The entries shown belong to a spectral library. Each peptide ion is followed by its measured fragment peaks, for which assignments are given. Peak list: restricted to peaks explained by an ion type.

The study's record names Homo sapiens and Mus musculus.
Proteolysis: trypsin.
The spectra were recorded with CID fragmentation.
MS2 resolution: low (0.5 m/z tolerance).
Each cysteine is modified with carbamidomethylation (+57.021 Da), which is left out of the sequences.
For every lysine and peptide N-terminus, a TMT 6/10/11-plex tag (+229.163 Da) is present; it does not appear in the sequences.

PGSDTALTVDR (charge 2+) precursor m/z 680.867
273.07 8 y2-NH3
471.16 10 b3
586.13 100 b4
587.26 28 b4 13C
669.28 9 b5-H2O
671.62 66 prec-H2O²⁺
674.46 11 y6
871.32 30 b7
872.41 15 b7 13C
954.45 8 b8-H2O
972.25 11 b8
1034.35 18 y10
1186.41 91 b10
1187.39 50 b10 13C
Reliability: 99%

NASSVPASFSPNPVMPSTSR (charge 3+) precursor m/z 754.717
543.19 40 y10²⁺
547.23 100 y5
548.30 8 y5 13C
586.75 27 y11²⁺
589.10 23 b4 or b10²⁺
678.08 14 y6
688.31 54 b5
689.43 9 b5 13C
703.80 7 y13²⁺
739.37 17 y14²⁺
777.15 5 y7
792.73 23 b14²⁺
856.37 11 b7
858.63 84 b15²⁺
874.30 15 y8
943.33 8 b8
944.41 5 b8 13C
988.35 4 y9
1085.37 27 y10
1086.49 17 y10 13C
1090.34 15 b9
1172.33 10 y11
1173.25 4 y11 13C
1177.42 30 b10
1178.50 14 b10 13C
Reliability: 99%

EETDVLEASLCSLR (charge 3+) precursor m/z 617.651
375.08 41 y3
522.93 90 b7²⁺
535.10 100 y4
536.07 37 y4 13C
593.46 92 b9-H2O²⁺
602.19 80 b9²⁺
611.61 75 prec-H2O³⁺
658.81 46 b10²⁺
704.16 28 b4
735.06 38 y6
803.34 36 b5
804.35 18 b5 13C
806.25 21 y7
935.40 30 y8
Reliability: 99%

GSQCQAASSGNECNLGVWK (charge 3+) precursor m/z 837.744
376.14 29 y1
377.17 5 y1 13C
562.19 100 y2
563.15 16 y2 13C
661.32 8 y3
703.75 15 b12²⁺ or y10²⁺
718.38 45 y4
719.34 17 y4 13C
746.96 5 y11²⁺
783.79 4 b13²⁺
790.57 23 y12²⁺
826.23 13 y13²⁺
831.44 9 y5
861.20 14 b6
862.38 10 b6 13C
888.49 14 b15-H2O²⁺
897.81 79 b15²⁺
925.73 18 b16²⁺ or y15²⁺
932.39 32 b7
933.40 5 b7 13C
945.26 7 y6
975.90 65 b17²⁺
1019.26 15 b8
1068.63 45 b18²⁺
1105.49 6 y7
1106.23 8 b9
1406.41 4 b12
Reliability: 99%

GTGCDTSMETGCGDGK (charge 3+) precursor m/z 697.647
358.08 25 y1-H2O
376.09 22 y1
383.17 26 y5²⁺
411.84 35 y6²⁺
433.17 74 y2
520.20 16 b8²⁺
526.94 17 y8²⁺
548.33 40 y3
585.15 24 b9²⁺
587.13 18 b4-H2O or y4-H2O
605.18 65 y4 or b4
635.05 37 b10²⁺
654.77 87 b11-H2O²⁺
686.07 32 y11²⁺
691.59 27 prec-H2O³⁺
734.67 16 b12-H2O²⁺ or y12-H2O²⁺
744.08 100 y12²⁺ or b12²⁺
765.03 15 y5
820.80 57 b14-H2O²⁺
822.08 39 y6
830.21 14 b14²⁺
908.14 26 b7
923.26 25 y7
1168.24 50 b9
Reliability: 99%